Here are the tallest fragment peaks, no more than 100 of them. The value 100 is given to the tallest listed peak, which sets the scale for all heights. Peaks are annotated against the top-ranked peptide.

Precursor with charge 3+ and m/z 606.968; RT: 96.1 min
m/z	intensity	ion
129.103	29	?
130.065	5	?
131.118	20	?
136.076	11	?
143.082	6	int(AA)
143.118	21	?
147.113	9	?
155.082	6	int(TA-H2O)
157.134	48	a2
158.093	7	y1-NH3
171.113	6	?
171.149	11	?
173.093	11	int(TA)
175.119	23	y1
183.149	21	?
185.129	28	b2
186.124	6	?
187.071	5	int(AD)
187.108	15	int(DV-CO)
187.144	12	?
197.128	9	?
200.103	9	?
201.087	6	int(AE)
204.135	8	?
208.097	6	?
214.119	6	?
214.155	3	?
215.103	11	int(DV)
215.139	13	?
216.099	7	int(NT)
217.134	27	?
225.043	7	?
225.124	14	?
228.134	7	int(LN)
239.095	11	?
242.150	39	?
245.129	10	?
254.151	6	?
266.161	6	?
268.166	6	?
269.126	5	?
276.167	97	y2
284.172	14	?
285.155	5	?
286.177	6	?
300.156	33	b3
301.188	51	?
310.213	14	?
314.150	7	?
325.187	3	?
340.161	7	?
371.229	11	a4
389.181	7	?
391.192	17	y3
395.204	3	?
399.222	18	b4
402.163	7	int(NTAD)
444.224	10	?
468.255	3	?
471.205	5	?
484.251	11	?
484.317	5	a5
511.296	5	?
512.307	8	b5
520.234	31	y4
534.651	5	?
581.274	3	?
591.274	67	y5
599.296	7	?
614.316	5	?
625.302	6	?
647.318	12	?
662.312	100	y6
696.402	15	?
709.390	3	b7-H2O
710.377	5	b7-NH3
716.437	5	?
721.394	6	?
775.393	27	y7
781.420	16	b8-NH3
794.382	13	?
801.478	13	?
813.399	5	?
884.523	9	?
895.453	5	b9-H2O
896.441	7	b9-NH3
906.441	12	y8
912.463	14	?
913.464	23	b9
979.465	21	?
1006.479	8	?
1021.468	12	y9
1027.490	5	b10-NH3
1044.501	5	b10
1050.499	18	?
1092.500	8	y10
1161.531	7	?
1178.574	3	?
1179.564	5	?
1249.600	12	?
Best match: ALDVLNTADMLAAEDTR
P(correct): 99%
PTMs: none
Molecular formula: C75H127N21O29S
Calculated mass: 1817.8829 Da
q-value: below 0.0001
Protein match: Ribosomal RNA small subunit methyltransferase I (rsmI, A1B930)
Protein positions: 45-61
Order not fixed by the main ion series: A1-L2, N6-T7
Likely interfering peptide: IQLTLAQAGQFYAEHK/3 at m/z 606.66, with y1 147.11, b2 242.15, y2 284.17, y4 484.25, y5 647.32, y6 794.38, y8 979.47, y9 1050.50, y11 1249.60

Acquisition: Origin (species): Paracoccus denitrificans PD1222. The protein sample was treated with trypsin for digestion. Which instrument? Q Exactive.